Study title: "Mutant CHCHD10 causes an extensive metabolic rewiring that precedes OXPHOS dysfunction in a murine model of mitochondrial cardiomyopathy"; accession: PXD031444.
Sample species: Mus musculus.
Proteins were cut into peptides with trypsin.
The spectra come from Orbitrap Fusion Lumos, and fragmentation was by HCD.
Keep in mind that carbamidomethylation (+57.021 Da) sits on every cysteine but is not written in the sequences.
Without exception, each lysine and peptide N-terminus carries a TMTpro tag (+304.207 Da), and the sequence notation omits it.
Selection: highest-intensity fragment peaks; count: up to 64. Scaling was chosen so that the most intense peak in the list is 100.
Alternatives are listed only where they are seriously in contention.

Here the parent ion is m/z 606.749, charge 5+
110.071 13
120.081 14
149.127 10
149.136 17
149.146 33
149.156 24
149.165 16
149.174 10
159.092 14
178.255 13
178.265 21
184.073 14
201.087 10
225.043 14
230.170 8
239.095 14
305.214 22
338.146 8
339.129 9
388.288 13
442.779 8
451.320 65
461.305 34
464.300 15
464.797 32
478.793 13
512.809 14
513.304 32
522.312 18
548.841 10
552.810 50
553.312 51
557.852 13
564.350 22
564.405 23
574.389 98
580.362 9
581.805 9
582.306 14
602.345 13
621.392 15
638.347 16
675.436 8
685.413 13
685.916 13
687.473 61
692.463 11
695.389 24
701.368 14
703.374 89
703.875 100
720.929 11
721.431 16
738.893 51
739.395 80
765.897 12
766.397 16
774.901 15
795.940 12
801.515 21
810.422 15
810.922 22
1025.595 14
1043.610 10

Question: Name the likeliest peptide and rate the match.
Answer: {"RLTGWADVSDALAELKDEK": "99%"}

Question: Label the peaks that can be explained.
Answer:
159.092 Imm-W
305.214 whole tag
451.320 y1
552.810 b7^2+
553.312 b7^2+ 13C
564.350 y4^2+
580.362 y2
602.345 b8^2+
675.436 int. ELK
685.413 y6^2+
685.916 y6^2+ 13C
695.389 y3
703.374 b10^2+
703.875 b10^2+ 13C
720.929 y7^2+
721.431 y7^2+ 13C
738.893 b11^2+
739.395 b11^2+ 13C